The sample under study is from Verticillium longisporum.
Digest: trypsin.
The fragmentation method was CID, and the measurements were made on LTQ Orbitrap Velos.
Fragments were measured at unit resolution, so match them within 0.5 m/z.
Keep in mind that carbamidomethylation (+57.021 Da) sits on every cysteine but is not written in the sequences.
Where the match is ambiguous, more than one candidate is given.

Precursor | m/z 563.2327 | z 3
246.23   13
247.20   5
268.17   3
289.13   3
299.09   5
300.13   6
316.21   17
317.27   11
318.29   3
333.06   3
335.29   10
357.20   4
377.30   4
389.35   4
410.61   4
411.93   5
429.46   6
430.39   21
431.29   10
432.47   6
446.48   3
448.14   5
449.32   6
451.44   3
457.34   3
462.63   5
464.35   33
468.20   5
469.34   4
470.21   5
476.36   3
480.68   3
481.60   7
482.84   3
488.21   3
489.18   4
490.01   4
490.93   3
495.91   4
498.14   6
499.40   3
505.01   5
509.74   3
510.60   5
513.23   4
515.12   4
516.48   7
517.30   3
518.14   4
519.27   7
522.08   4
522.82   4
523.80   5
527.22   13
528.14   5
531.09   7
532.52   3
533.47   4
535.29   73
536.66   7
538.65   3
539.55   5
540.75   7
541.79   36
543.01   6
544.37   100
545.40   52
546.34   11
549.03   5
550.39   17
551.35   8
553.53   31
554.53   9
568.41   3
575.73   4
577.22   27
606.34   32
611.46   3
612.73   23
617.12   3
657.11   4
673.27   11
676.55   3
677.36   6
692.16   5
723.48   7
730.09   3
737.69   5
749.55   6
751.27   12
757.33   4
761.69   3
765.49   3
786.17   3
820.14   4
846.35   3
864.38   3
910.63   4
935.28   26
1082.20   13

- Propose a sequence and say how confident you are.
  SAFCDPAADFAAECR (very strong)

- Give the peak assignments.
  y2 at 335.29; y3 at 464.35; y4 at 535.29; y5 at 606.34; b9 at 935.28; b10^2 at 541.79; b11^2 at 577.22; b12^2 at 612.73